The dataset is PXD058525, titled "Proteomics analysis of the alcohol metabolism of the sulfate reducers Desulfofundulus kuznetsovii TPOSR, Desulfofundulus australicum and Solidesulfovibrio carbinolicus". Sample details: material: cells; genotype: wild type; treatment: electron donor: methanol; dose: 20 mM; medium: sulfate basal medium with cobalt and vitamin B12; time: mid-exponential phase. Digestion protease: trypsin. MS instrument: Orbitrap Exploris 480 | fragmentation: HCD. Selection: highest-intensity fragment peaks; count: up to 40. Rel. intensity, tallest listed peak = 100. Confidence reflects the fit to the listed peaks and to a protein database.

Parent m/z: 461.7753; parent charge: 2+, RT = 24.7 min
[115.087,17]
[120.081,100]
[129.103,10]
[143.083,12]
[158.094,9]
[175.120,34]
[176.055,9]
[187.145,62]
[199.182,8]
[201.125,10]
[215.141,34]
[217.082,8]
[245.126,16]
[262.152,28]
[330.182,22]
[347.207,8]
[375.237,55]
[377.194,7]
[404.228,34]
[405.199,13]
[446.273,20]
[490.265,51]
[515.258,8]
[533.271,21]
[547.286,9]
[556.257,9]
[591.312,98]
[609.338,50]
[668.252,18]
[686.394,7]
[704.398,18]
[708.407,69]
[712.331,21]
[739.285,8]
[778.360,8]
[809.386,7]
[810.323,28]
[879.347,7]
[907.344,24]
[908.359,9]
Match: TLVYALSR (0.99)
PTMs: none
Formula: C42H71N11O12
Mass error: +8.3 ppm
Matched intensity: 38%
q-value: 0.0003
Stretches of unproven order: T1-L2
Annotated peaks:
mz,ion
158.094,y(1)-NH3
175.120,y(1)
187.145,a(2)
215.141,b(2)
245.126,y(2)-NH3
262.152,y(2)
375.237,y(3)
446.273,y(4)
609.338,y(5)
708.407,y(6)